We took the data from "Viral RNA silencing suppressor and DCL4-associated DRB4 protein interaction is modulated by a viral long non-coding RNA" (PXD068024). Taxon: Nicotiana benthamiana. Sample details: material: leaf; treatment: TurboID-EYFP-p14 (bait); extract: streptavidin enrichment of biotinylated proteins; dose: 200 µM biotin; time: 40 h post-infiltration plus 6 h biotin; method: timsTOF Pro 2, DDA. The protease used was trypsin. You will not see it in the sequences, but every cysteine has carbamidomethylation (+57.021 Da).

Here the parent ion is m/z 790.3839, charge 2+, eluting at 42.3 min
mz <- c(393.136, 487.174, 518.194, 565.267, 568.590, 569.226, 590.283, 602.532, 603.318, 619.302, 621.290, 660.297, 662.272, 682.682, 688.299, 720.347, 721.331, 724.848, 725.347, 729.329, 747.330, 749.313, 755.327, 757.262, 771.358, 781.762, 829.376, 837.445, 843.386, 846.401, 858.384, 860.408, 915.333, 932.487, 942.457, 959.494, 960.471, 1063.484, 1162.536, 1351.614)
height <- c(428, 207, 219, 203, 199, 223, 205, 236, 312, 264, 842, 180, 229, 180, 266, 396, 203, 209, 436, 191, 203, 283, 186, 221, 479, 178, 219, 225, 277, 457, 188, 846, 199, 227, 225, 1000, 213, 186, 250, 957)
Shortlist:
- ILFNDGEAVGYGDPL, 0.80
Assignments:
603.318	b5+
621.290	y6+
720.347	y7+
771.358	b7-H2O+
843.386	b8-NH3+
860.408	b8+
942.457	b9-NH3+
959.494	b9+
1162.536	b11-NH3+
1351.614	b13+